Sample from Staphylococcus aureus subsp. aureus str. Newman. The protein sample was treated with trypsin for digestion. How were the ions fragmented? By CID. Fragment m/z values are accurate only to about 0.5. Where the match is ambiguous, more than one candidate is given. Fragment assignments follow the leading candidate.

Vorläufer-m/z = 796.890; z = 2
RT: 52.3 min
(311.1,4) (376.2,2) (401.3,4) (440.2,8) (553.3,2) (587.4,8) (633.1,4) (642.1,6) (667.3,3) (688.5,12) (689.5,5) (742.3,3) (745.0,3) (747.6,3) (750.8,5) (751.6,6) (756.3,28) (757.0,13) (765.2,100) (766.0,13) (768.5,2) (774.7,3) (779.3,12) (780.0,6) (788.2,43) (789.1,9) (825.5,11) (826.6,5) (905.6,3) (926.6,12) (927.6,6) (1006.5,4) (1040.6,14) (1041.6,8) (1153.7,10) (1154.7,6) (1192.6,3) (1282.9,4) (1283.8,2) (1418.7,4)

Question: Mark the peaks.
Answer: y3+ at 401.3 | y5+ at 587.4 | y6+ at 688.5 | y7+ at 825.5 | y8+ at 926.6 | y9+ at 1040.6 | y10+ at 1153.7 | y11+ at 1282.9 | y11++ at 642.1 | b2+ at 311.1 | b3+ at 440.2 | b4+ at 553.3 | b5+ at 667.3 | b6+ at 768.5 | b7+ at 905.6 | b8+ at 1006.5 | b10+ at 1192.6 | b12+ at 1418.7 | y11-H2O++ at 633.1 | parent-H2O++ at 788.2 | y6+ isotope at 689.5 | y7+ isotope at 826.6 | y8+ isotope at 927.6 | y9+ isotope at 1041.6 | y10+ isotope at 1154.7 | y11+ isotope at 1283.8

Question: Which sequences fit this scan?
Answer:
  M[+15.9949]YELNTHTGEIIR	very strong, 99%

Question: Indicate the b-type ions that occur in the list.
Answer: b2, b3, b4, b5, b6, b7, b8, b10 and b12.

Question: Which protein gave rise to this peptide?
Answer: Uncharacterized protein SAV1921 (SAV1921, Q99SW6), residues 112 to 124.

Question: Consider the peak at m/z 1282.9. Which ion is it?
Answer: m/z 1282.9 is due to y11+, that is, the last 11 residues (ELNTHTGEIIR), charge 1+.

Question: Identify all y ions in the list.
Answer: y3, y5, y6, y7, y8, y9, y10 and y11.